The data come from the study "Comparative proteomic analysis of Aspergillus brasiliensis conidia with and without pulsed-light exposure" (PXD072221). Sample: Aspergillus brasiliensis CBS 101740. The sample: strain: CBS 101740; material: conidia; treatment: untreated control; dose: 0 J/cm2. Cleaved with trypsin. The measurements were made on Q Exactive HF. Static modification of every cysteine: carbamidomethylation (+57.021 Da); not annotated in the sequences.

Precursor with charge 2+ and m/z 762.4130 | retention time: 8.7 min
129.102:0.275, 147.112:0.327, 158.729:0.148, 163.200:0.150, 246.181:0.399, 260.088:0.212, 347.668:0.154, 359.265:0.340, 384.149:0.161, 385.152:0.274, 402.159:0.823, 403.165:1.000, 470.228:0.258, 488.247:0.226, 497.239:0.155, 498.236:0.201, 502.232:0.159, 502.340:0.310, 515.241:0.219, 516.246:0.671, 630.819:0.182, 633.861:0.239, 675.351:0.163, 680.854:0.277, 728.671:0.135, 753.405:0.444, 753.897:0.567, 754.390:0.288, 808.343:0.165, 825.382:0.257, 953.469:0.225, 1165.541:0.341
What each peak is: 129.102 -> y1-H2O | 147.112 -> y1 | 246.181 -> y2 | 359.265 -> y3 | 630.819 -> b11-H2O 2+ | 633.861 -> y11 2+ | 753.405 -> precursor-H2O 2+ | 753.897 -> precursor-NH3 2+ | 825.382 -> b7 | 953.469 -> b8
Candidate peptides:
1. QEARPNEKPDLVK, probability 0.99
Mods: none
Formula: C65H110N20O22
Monoisotopic mass: 1522.8104 Da
Precursor mass error: +0.7 ppm
Bonds covered: 6 of 12
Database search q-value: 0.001
Protein: 40S ribosomal protein S15 (ASPBRDRAFT_55120, A0A1L9UJL8)